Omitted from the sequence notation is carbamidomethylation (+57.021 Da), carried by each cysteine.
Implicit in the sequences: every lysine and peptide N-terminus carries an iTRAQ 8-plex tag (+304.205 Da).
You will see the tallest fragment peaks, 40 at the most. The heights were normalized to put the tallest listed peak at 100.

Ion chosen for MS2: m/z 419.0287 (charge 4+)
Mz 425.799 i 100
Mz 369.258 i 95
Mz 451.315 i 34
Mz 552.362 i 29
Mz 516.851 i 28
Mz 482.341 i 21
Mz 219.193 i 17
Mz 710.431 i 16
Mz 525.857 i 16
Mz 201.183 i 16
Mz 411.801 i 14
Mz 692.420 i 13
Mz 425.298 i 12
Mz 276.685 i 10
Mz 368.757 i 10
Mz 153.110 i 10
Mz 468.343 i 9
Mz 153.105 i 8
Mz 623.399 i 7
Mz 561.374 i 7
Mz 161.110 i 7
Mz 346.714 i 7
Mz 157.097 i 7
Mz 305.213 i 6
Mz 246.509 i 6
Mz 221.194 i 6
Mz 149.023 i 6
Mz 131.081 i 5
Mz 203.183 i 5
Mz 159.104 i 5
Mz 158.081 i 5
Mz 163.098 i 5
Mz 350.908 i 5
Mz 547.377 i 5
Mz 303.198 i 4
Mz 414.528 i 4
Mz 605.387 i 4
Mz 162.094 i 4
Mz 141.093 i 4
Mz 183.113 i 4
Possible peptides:
1) KLISATK | 0.99
Formula: C55[13C]21H137N18[15N]3O19 | Calculated monoisotopic mass: 1672.1015 Da | Precursor neutral mass: 1672.086 Da
Peak identities: {"y2++": 276.685, "y3-H2O++": 303.198, "intact tag": 305.213, "y4-H2O++": 346.714, "b1++": 369.258, "prec-H2O++++": 414.528, "b2++": 425.799, "y1": 451.315, "b3++": 482.341, "b4-H2O++": 516.851, "b4++": 525.857, "y2": 552.362, "b5++": 561.374, "y3-H2O": 605.387, "y3": 623.399, "y4-H2O": 692.420, "y4": 710.431}

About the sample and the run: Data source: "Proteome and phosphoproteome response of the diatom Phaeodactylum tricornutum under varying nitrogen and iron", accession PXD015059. The sample was sourced from Phaeodactylum tricornutum. Conditions of this sample: material: cells; fraction: fraction 4. Spectra from LTQ Orbitrap Velos.